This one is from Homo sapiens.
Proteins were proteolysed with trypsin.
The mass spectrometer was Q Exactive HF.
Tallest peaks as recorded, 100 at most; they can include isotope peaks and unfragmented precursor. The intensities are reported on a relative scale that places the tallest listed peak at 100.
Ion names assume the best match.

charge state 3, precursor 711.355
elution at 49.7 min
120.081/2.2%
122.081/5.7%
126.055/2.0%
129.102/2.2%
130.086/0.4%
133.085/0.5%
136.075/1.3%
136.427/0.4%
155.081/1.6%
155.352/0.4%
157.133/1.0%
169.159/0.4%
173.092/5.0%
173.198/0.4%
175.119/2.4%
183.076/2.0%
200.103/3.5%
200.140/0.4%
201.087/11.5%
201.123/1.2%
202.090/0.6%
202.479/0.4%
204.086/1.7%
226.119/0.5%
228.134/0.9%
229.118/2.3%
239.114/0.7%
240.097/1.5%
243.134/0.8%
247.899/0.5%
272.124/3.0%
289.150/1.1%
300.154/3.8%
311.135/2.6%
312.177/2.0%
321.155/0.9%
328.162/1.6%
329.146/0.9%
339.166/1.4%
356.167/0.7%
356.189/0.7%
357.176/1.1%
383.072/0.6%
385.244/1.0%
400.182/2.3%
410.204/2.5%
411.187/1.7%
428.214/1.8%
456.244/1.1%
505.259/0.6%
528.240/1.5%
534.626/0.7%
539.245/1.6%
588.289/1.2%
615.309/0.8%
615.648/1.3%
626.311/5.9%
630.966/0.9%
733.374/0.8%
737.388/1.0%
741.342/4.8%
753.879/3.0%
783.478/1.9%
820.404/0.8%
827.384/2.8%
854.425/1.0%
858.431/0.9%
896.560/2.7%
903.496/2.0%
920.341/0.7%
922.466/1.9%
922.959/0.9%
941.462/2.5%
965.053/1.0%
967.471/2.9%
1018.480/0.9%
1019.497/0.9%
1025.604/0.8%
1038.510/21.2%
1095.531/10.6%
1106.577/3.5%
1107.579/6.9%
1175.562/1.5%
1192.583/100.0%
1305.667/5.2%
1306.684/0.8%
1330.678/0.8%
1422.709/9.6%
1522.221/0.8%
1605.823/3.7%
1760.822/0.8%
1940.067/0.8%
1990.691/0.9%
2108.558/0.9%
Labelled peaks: 155.08: int(PG), 173.09: a2, 175.12: y1, 183.08: b2-H2O, 200.10: int(AQ), 200.14: int(QV-CO), 201.09: b2, 201.12: int(SL), 202.09: b2 isotope, 228.13: int(QV), 229.12: int(VE), 272.12: b3, 300.15: int(VEA), 311.14: int(EAQ-H2O), 312.18: y2, 328.16: int(AQQ), 329.15: int(EAQ), 339.17: int(PGPS), 356.19: int(QQV), 357.18: int(QVE), 400.18: b4, 428.21: int(QVEA), 528.24: b5, 626.31: y4, 741.34: y5, 827.38: b8, 854.43: y6, 858.43: y15-NH3^2, 922.47: b9-H2O, 941.46: y7, 1038.51: y8, 1095.53: y9, 1175.56: y10-NH3, 1192.58: y10, 1305.67: y11
Match: AEAQQVEALPGPSLDQWHR
Probability: 99%
Alternative assignments: n/a
Modified residues: none
Elemental formula: C93H142N28O30
Theoretical neutral mass: 2131.0447 Da
Explained intensity: 70%
Backbone bonds with an ion: 14 of 18
Protein match: ADP-ribosylation factor-like protein 6-interacting protein 4 (ARL6IP4, Q66PJ3)
Observed mass: 2131.043 Da
Residues whose order the peaks leave open: A1-E2, V6-A8, Q16-W17